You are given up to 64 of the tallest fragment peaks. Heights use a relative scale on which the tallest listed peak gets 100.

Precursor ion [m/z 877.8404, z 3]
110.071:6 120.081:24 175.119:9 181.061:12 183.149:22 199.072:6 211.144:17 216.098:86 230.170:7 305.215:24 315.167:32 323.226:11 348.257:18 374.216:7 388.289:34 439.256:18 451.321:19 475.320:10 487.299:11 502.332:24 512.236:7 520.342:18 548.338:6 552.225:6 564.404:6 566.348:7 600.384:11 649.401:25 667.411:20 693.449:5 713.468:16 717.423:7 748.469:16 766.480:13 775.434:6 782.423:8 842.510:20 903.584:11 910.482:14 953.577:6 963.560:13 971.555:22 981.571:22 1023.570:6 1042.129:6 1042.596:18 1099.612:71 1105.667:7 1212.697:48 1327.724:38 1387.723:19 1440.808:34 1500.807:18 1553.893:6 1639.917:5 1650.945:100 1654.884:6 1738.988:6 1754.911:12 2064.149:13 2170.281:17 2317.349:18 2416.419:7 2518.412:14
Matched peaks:
  120.081 imm F
  175.119 y1
  183.149 internal PI-CO
  199.072 b2-NH3
  211.144 internal PI
  216.098 b2
  305.215 tag ion
  315.167 b3
  374.216 y3
  439.256 internal PILD
  487.299 y4
  502.332 internal SK[+304.2071]-H2O
  520.342 internal SK[+304.2071]
  600.384 y5
  649.401 internal FSK[+304.2071]-H2O
  667.411 internal FSK[+304.2071]
  713.468 y6
  766.480 internal VFSK[+304.2071]
  842.510 y7
  953.577 a6
  963.560 b6-H2O
  971.555 y8
  981.571 b6
  1042.129 y16 2+
  1042.596 y9
  1099.612 y10
  1212.697 y11
  1327.724 y12
  1440.808 y13
  1553.893 y14
  1650.945 y15
  2170.281 y17
  2317.349 y18
  2416.419 y19
Possible sequences:
#1 SQVFSK[+304.2071]PILDLGAEELILQAR (0.99)
Formula: C113[13C]7H200N28[15N]2O35
Error: +1.0 ppm
Backbone bonds with an ion: 18 of 20
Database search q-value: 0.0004
Observed mass: 2630.499 Da
Order not fixed by the main ion series: S1-Q2, Q19-A20

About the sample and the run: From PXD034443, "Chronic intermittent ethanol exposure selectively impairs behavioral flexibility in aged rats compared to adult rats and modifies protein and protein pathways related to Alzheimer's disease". Sample source (organism): Rattus norvegicus. Enzymatic digestion was performed using trypsin. Instrument of acquisition: Q Exactive HF.